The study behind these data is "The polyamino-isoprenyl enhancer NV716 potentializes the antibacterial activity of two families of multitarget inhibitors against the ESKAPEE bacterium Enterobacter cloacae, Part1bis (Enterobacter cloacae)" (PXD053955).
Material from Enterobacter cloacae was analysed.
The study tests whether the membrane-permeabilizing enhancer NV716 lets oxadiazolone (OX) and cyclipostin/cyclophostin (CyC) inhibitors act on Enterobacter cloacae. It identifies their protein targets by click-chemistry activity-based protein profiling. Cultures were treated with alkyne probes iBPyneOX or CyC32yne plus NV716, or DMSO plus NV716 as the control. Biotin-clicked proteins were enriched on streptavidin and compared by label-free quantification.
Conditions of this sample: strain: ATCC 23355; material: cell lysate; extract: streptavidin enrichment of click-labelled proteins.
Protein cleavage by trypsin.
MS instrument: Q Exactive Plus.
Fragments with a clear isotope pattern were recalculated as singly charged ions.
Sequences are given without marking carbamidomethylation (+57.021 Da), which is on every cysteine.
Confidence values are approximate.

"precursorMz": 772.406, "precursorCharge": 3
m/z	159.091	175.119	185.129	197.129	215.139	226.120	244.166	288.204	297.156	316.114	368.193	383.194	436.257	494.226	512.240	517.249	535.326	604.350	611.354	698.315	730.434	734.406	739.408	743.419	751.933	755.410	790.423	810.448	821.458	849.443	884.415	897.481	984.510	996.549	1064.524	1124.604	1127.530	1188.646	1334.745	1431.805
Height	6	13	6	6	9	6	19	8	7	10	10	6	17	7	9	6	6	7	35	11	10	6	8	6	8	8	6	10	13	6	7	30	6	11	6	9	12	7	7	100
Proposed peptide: EGEITWPAPPIQVSAQPQAAPK - firm
Modifications: none; Explained intensity: 71%; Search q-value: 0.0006; Precursor neutral mass: 2314.196 Da; Stretches of unproven order: E1-E3, I4-A8, P10-I11, P17-A20, P21-K22
Fragment ions: {"244.166": "y2", "611.354": "y6", "739.408": "y7", "810.448": "y8", "897.481": "y9", "996.549": "y10", "1124.604": "y11", "1334.745": "y13", "1431.805": "y14", "316.114": "b3", "884.415": "b8", "512.240": "b5-18", "698.315": "b6-18", "197.129": "internal-IT-18", "215.139": "internal-IT", "226.120": "internal-QP", "297.156": "internal-AQP", "368.193": "internal-PQAA", "436.257": "internal-PPIQ", "535.326": "internal-PPIQV", "604.350": "internal-PAPPIQ", "159.091": "immonium W"}